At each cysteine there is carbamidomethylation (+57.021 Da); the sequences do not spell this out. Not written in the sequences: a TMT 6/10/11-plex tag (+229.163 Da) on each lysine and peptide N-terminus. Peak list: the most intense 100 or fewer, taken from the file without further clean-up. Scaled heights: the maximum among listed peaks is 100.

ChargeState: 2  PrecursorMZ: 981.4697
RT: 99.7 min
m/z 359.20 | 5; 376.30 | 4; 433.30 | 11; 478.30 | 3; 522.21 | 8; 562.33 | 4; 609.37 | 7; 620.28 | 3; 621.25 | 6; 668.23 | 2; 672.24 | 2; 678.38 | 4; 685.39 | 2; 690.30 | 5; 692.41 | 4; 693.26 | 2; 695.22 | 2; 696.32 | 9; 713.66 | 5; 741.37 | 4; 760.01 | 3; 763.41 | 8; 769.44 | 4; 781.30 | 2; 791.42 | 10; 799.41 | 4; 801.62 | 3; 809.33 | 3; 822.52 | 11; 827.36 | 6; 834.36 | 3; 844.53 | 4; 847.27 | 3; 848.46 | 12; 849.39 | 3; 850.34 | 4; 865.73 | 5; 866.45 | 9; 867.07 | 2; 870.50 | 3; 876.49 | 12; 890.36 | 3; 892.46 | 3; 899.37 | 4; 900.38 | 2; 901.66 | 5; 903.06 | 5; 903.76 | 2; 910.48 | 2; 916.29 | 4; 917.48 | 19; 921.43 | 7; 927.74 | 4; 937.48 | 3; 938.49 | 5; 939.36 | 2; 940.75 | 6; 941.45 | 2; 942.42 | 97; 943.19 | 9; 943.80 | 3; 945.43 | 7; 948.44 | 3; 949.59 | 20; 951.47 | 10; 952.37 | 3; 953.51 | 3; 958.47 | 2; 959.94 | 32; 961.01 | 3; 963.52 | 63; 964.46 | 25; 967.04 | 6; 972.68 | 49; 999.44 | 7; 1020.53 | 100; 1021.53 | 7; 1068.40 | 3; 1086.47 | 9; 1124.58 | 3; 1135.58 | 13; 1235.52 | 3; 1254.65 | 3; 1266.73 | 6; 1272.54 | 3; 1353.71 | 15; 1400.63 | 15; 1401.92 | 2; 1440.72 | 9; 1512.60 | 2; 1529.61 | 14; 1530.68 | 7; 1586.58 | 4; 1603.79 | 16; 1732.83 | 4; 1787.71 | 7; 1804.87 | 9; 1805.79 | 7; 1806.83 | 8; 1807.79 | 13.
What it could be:
#1 EYSSMDGSWQEGK, probability 0.99
Modified residues: only the fixed ones; Error: +0.3 ppm; Intensity explained: 61%; Backbone bonds with an ion: 12 of 12; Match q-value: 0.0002; From protein: Sphingosine-1-phosphate lyase 1 (Sgpl1, Q8R0X7); Residues: 132-144; Organism: Mus musculus; Measured neutral mass: 1960.925 Da; Order not fixed by the main ion series: none
Marked peaks: 359.20 (b1); 376.30 (y1); 433.30 (y2); 522.21 (b2); 562.33 (y3); 609.37 (b3); 678.38 (b4-H2O); 690.30 (y4); 696.32 (b4); 799.41 (a5); 809.33 (b5-H2O); 827.36 (b5); 876.49 (y5); 942.42 (b6); 945.43 (y6-H2O); 963.52 (y6); 964.46 (y6 iso1); 972.68 (precursor-H2O 2+); 999.44 (b7); 1020.53 (y7); 1021.53 (y7 iso1); 1068.40 (b8-H2O); 1086.47 (b8); 1135.58 (y8); 1266.73 (y9); 1272.54 (b9); 1353.71 (y10); 1400.63 (b10); 1440.72 (y11); 1512.60 (b11-NH3); 1529.61 (b11); 1530.68 (b11 iso1); 1586.58 (b12); 1603.79 (y12)

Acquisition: The sample was obtained from Mus musculus. Sample details: strain: NIH3T3; material: cell lysate; extract: biotinylated 20(S)-hydroxycholesterol probe pulldown; method: TMT6plex labelling, real-time search. The sample was digested using trypsin. Ion dissociation was performed by CID. Fragments were measured at unit resolution, so match them within 0.5 m/z.